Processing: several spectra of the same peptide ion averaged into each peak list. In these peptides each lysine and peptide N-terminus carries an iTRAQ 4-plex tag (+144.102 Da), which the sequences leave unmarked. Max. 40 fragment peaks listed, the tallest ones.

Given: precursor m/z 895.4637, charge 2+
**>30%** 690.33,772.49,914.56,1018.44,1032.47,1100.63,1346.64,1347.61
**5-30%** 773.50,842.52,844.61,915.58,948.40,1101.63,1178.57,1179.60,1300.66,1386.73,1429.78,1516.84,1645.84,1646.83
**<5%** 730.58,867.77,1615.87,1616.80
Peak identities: b5 at 690.33; y8 at 772.49; y8 iso1 at 773.50; y10 at 914.56; y10 iso1 at 915.58; b8 at 1018.44; y11 at 1100.63; y11 iso1 at 1101.63; y13 at 1300.66; y14 at 1429.78; b15 at 1615.87; b15 iso1 at 1616.80
Peptide candidates:
1. SEEEAWAAGGSGILLR	90%
Taxon: Arabidopsis thaliana

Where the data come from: Sampled organism(s): Arabidopsis thaliana. For these spectra the fragmentation method was CID. Fragment masses are of low resolution, good to about 0.5 m/z.